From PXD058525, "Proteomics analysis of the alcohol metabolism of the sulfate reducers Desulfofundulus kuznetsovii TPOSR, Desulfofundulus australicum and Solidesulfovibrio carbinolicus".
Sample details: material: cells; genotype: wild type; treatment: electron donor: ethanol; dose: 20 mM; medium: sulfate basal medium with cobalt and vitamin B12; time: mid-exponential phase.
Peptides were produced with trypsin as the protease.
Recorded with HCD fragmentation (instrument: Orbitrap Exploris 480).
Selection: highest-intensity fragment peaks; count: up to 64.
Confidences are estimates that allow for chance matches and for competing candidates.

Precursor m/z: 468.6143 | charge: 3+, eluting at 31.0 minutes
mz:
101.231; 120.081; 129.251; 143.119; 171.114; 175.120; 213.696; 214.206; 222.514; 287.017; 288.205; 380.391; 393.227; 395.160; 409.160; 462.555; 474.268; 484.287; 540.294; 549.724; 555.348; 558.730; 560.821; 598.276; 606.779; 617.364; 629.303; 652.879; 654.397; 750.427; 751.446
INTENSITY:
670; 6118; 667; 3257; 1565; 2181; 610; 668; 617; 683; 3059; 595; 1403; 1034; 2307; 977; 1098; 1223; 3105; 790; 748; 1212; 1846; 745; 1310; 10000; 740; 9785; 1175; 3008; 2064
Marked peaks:
  175.120 y1
  393.227 y3
  540.294 y4
  750.427 y6
  560.821 y9(2+)
  617.364 y10(2+)
  652.879 y11(2+)
  171.114 b2
  654.397 b6
  751.446 b7
  143.119 a2
  120.081 F immonium
Best candidate: VALVRDPLFFAR [99%]
Matched intensity: 70% | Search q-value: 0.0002 | Measured neutral mass: 1402.821 Da | Residues the ladder does not order: V4-D6, F10-A11